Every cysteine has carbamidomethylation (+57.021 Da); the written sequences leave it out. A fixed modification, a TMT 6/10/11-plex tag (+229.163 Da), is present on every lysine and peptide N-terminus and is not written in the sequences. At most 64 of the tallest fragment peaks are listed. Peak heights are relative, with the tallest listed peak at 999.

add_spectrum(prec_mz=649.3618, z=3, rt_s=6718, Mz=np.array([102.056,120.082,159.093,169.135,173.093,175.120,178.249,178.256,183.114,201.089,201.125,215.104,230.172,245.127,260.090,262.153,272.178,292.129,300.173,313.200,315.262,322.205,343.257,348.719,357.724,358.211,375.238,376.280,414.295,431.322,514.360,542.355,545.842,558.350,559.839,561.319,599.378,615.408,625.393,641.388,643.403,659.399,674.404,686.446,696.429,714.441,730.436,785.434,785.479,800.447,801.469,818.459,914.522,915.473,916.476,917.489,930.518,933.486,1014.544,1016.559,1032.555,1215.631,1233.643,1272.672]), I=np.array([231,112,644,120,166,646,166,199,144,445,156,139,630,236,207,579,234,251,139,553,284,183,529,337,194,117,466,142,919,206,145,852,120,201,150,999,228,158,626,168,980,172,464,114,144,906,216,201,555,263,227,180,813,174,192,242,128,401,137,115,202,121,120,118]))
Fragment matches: no assignments
What it could be: not identified

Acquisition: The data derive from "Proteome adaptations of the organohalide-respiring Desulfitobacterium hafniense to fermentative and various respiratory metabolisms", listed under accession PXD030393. Organism: Desulfitobacterium hafniense DCB-2. Sample conditions: strain: DCB-2; material: cells; extract: OFF-Gel peptide fraction; fraction: 02. The peptides result from digestion with trypsin. How were the spectra acquired? On Orbitrap Fusion Lumos, using HCD.